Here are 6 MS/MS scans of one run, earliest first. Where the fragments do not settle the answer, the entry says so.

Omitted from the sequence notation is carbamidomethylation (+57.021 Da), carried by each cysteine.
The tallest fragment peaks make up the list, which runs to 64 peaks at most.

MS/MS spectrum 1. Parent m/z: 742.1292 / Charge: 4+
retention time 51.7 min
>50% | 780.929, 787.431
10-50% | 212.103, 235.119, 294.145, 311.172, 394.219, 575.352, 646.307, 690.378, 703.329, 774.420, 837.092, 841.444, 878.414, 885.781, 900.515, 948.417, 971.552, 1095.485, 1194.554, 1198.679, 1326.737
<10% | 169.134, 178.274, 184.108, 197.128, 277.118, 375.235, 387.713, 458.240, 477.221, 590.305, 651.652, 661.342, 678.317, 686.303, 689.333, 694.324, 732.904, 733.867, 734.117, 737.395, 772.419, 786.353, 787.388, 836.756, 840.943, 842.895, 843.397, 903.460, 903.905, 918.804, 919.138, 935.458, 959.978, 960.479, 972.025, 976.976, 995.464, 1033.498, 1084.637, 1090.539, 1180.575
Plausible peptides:
1. NPVFGQYDVNRDPHQNIALPDSLLSR, very high, 99%
Modified residues: none
Monoisotopic mass: 2964.4842 Da
Measured neutral mass: 2964.488 Da
Cleavage: one end was not made by the enzyme
Matched peaks:
169.134: int PV-CO
184.108: a2
197.128: int PV
212.103: b2
235.119: int PH
294.145: b3-NH3
311.172: b3
375.235: y3
394.219: y7(2+)
458.240: b4
477.221: int PHQN
575.352: y5
590.305: int PHQNI
661.342: int PHQNIA
689.333: b18(3+)
690.378: y6
694.324: b12-H2O(2+)
703.329: b12(2+)
772.419: y14-NH3(2+)
780.929: y14(2+)
787.431: y7
836.756: y22(3+)
837.092: y22(3+) M+1
885.781: y23(3+)
900.515: y8
918.804: y24(3+)
919.138: y24(3+) M+1
971.552: y9
1033.498: b18(2+)
1084.637: y10
1198.679: y11
1326.737: y12

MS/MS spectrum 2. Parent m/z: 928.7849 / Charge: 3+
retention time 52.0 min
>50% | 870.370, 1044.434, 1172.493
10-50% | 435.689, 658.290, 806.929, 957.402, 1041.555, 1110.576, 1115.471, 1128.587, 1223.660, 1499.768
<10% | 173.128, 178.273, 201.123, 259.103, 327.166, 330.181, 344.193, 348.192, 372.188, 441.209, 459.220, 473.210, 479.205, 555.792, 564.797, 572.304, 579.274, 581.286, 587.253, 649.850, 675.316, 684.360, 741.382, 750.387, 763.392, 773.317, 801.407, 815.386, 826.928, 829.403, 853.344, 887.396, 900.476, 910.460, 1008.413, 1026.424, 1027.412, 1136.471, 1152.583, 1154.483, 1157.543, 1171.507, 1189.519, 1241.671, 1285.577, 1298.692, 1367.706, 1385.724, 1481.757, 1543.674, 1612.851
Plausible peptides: no confident match
Measured neutral mass: 2783.333 Da

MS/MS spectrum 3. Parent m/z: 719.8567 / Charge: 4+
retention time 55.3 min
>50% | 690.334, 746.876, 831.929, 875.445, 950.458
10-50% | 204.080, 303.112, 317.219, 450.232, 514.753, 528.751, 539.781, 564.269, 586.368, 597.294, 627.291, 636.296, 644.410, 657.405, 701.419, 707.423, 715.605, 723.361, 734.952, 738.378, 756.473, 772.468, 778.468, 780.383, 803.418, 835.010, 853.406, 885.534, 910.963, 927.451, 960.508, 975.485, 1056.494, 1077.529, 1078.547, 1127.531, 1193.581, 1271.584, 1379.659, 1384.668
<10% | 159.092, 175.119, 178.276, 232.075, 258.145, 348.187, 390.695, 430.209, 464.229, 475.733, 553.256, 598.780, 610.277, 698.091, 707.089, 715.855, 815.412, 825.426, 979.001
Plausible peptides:
1. CAALHGLGFEASGLIWDKPN(+0.98)GYSNGLK, high, 95%
Modified residues: deamidation on N20
Monoisotopic mass: 2875.3963 Da
Measured neutral mass: 2875.398 Da
Matched peaks:
159.092: Imm-W
204.080: a2
232.075: b2
258.145: int SGL
303.112: b3
317.219: y3
390.695: b8(2+)
430.209: int WDK
464.229: b9(2+)
475.733: y9(2+)
528.751: b10(2+)
539.781: y10(2+)
553.256: b5
564.269: b11(2+)
597.294: y11(2+)
598.780: b12-H2O(2+)
610.277: b6
627.291: b13-H2O(2+)
636.296: b13(2+)
690.334: y12(2+)
715.605: p-NH3(4+)
715.855: p-NH3(4+) M+1
723.361: b7
738.378: y7
746.876: y13(2+)
780.383: b8
803.418: y14(2+)
831.929: y15(2+)
853.406: y8
875.445: y16(2+)
910.963: y17(2+)
927.451: b9
950.458: y9
975.485: y18(2+)
1056.494: b10
1077.529: y20(2+)
1078.547: y10
1127.531: b11
1193.581: y11
1271.584: b13
1379.659: y12
1384.668: b14

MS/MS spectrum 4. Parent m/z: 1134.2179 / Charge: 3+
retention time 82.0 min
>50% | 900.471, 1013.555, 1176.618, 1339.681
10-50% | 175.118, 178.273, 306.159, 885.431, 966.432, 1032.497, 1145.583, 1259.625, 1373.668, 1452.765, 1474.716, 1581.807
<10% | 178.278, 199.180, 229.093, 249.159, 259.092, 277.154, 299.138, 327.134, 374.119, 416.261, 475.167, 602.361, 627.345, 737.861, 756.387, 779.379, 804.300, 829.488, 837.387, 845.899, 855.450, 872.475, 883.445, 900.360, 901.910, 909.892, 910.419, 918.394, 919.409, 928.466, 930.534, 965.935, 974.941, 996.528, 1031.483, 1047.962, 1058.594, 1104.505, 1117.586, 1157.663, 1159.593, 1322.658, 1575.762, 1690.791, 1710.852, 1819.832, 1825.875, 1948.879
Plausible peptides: no confident match
Measured neutral mass: 3399.632 Da

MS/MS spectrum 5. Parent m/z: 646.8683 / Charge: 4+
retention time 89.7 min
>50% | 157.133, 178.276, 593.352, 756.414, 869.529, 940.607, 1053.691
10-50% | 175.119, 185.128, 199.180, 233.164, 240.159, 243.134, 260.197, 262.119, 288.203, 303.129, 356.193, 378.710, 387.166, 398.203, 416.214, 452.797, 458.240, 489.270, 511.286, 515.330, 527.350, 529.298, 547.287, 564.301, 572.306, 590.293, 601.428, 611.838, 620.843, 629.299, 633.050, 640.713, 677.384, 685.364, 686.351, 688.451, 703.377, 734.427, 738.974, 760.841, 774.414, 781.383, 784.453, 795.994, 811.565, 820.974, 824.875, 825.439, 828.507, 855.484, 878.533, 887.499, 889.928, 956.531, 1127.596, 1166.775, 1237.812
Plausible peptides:
1. NSNTLIGFK(+42.01)TLILGNTVYPLHAR, moderate, 80%
2. (+42.01)-NSNTLIGFKTLILGNTVYPLHAR, very low, 10%
The peaks do not settle the modification site.
Measured neutral mass: 2583.444 Da
Matched peaks (best match):
175.119: y1
303.129: int SNT
378.710: y6(2+)
416.214: int SNTL
564.301: y10(2+)
593.352: y5
611.838: y11-H2O(2+)
620.843: y11(2+)
677.384: y12(2+)
756.414: y6
784.453: y14(2+)
855.484: y7
956.531: y8
1127.596: y10

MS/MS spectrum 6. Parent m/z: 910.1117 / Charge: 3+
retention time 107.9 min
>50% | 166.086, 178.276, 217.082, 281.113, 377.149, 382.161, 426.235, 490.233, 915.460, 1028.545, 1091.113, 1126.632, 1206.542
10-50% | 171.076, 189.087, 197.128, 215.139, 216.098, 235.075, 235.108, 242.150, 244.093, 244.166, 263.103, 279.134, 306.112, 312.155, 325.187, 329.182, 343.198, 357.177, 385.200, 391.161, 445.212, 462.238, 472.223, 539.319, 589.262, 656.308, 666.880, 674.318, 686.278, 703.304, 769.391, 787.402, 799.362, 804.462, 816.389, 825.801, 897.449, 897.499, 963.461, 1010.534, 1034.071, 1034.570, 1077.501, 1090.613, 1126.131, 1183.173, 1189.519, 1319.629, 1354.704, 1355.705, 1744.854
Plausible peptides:
1. M(+15.99)SAALPSIQLPVDYNNLFNEITDF, high, 90%
Modified residues: oxidation on M1
Monoisotopic mass: 2727.3102 Da
Measured neutral mass: 2727.313 Da
Cleavage: one end was not made by the enzyme
Matched peaks:
166.086: y1
171.076: b2-CH4SO
235.075: b2
263.103: y2-H2O
281.113: y2
306.112: b3
312.155: int PVD
329.182: int SIQ
343.198: int SAAL
357.177: int NEI
377.149: b4
382.161: y3
391.161: int FNE
426.235: b5-CH4SO
462.238: a5
472.223: b5-H2O
490.233: b5
539.319: int PSIQL
589.262: int PVDYN
656.308: b7-H2O
674.318: b7
703.304: int PVDYNN
769.391: b8-H2O
787.402: b8
897.449: b9-H2O
915.460: b9
1010.534: b10-H2O
1028.545: b10

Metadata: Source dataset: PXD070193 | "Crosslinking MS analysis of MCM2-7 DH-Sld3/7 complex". Species sampled: Saccharomyces cerevisiae. Crosslinking mass spectrometry was used to check the 3D organisation of the phosphorylated MCM2-7 double hexamer bound to Sld3-Sld7, especially the flexible Sld3/7 regions, in support of cryo-EM models. A single BS3-crosslinked preparation was digested and fractionated by size exclusion chromatography, and each fraction was analysed by LC-MS/MS, with some fractions injected twice. Digestion: trypsin. For these measurements the instrument was Orbitrap Fusion Lumos.